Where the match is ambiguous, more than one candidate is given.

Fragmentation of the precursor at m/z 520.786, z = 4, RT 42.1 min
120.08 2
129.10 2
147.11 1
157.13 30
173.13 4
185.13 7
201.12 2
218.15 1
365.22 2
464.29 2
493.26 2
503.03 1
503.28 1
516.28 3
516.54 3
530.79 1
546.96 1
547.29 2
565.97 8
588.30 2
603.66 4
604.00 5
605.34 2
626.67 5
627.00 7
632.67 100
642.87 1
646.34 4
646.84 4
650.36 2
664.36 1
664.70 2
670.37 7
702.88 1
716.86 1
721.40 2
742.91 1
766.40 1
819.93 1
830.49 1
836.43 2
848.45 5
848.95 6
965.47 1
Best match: AISLGPHIPKTEDAWVFAK (confidence 0.99)
Mods: none; Monoisotopic mass: 2079.1153 Da; Order not shown by the fragments: P6-H7, P9-T11
Fragment assignments: 147.11: y1; 218.15: y2; 365.22: y3; 464.29: y4; 650.36: y5; 721.40: y6; 836.43: y7; 965.47: y8; 646.34: y11^2+; 702.88: y12^2+; 819.93: y14^2+; 546.96: y14^3+; 848.45: y15^2+; 565.97: y15^3+; 603.66: y16^3+; 632.67: y17^3+; 670.37: y18^3+; 503.03: y18^4+; 185.13: b2; 129.10: y1-18; 201.12: y2-17; 157.13: a2; 516.28: precursor-18^4+; 120.08: imm F; 503.28: y18^4+ iso1; 516.54: precursor-18^4+ iso1; 547.29: y14^3+ iso1; 604.00: y16^3+ iso1; 646.84: y11^2+ iso1; 848.95: y15^2+ iso1

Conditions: Sample conditions: run type: standard. Fragmentation was carried out by HCD. Origin: chemical peptide synthesis.